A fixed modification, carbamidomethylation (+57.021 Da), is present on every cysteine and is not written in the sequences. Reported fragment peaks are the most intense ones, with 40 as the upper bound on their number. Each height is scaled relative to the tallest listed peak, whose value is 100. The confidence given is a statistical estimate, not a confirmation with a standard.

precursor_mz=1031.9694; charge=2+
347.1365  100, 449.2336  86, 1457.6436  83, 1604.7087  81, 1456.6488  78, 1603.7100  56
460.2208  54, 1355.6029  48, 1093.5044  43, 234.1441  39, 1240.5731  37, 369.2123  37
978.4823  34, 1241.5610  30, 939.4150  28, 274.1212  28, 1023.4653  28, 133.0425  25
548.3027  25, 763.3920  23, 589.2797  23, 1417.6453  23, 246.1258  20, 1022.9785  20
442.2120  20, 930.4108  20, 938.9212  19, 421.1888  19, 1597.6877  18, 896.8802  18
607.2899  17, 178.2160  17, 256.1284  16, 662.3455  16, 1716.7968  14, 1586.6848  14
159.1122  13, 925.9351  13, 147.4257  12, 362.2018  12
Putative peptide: SVCLFTDFDSQTNVSQSK 99%
Modifications: only the fixed ones
Formula: C87H135N23O33S
Monoisotopic mass: 2061.9313 Da
Cleavages seen: 14 of 17
Order not fixed by the main ion series: S1-V2, S10-Q11, S17-K18
Annotation:
347.14,b3
449.23,y4
1457.64,y13 isotope
1604.71,y14 isotope
1456.65,y13
1603.71,y14
460.22,b4
1355.60,y12
1093.50,y10
234.14,y2
1240.57,y11
978.48,y9
939.42,y16 2+ isotope
274.12,int(CL)
1023.47,precursor-NH3 2+
133.04,Imm-C(cam)
548.30,y5
763.39,y7
589.28,b5-H2O
246.13,int(CL-CO)
442.21,b4-H2O
930.41,y16-NH3 2+
938.92,y16 2+
421.19,int(CLF)
1597.69,b14-NH3
607.29,b5
662.35,y6
1716.80,y15
1586.68,y14-NH3
159.11,a2
362.20,y3

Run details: The sample: run type: standard. Fragment ions were generated by HCD. Sample: chemically synthesised peptides.